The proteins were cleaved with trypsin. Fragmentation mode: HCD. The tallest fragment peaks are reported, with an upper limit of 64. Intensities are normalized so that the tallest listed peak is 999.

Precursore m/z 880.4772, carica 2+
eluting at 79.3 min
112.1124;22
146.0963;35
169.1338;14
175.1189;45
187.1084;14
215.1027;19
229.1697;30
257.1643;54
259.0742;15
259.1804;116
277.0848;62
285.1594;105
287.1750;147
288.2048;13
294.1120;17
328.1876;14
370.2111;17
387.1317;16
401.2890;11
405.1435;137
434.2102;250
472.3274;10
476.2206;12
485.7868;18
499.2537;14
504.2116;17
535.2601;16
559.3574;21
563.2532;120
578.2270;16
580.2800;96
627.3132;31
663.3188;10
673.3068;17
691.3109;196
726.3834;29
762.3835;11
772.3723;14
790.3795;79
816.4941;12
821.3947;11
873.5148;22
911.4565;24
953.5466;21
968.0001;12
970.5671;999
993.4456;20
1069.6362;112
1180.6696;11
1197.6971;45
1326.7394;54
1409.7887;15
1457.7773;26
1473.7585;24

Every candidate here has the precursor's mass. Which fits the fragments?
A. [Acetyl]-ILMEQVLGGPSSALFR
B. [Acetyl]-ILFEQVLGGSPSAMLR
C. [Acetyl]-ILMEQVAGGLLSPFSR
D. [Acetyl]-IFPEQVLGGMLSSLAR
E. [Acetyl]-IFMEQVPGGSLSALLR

It is E, [Acetyl]-IFMEQVPGGSLSALLR.

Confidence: 0.99
Fragment annotation: y(10) (970.5671), b(3) (434.2102), b(5) (691.3109), b(4) (563.2532), y(11) (1069.6362), b(2)-H2O (285.1594), b(6) (790.3795), y(13) (1326.7394), y(1) (175.1189), y(12) (1197.6971), y(14) (1457.7773), y(9) (873.5148), y(5) (559.3574), y(10)-NH3 (953.5466), y(10)++ (485.7868), b(5)-H2O (673.3068), a(4) (535.2601), internal-PGGSLS (499.2537), b(6)-H2O (772.3723), y(2) (288.2048), y(8) (816.4941), a(6) (762.3835), y(12)-NH3 (1180.6696), y(3) (401.2890), y(4) (472.3274), a(5) (663.3188)